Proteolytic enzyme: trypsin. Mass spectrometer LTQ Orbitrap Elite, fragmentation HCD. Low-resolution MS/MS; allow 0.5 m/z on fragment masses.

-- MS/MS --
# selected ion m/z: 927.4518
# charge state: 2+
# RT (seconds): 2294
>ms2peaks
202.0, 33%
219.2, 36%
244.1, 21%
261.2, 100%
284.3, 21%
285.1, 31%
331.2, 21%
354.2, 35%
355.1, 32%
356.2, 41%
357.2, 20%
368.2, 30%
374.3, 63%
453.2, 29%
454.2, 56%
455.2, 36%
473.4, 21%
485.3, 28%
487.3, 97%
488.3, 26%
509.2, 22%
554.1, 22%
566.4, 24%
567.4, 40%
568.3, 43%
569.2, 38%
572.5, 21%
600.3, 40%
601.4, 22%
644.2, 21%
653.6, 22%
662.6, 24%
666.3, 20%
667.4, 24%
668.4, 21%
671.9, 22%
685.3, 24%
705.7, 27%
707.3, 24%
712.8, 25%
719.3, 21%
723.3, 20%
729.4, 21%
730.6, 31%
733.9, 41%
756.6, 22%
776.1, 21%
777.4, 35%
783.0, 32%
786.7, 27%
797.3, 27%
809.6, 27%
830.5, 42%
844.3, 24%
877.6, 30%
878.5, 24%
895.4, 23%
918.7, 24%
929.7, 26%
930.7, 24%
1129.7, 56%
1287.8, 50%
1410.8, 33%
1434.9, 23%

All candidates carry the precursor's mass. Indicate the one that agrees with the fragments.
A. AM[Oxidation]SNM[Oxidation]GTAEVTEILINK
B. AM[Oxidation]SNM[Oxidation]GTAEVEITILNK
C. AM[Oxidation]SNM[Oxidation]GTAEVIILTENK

Final answer: A, AM[Oxidation]SNM[Oxidation]GTAEVTEILINK. Matching the b and y ions to the spectrum gives 13 for A, 11 for B and 9 for C.

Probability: 99%
Labelled peaks: {"261.2": "y2", "374.3": "y3", "487.3": "y4", "600.3": "y5", "729.4": "y6", "830.5": "y7", "929.7": "y8", "1129.7": "y10", "1287.8": "y12", "1434.9": "y13", "219.2": "b2", "567.4": "b5", "244.1": "y2-NH3", "356.2": "y3-H2O", "809.6": "y15-H2O++", "707.3": "b7-H2O", "918.7": "precursor-H2O++", "488.3": "y4 isotope"}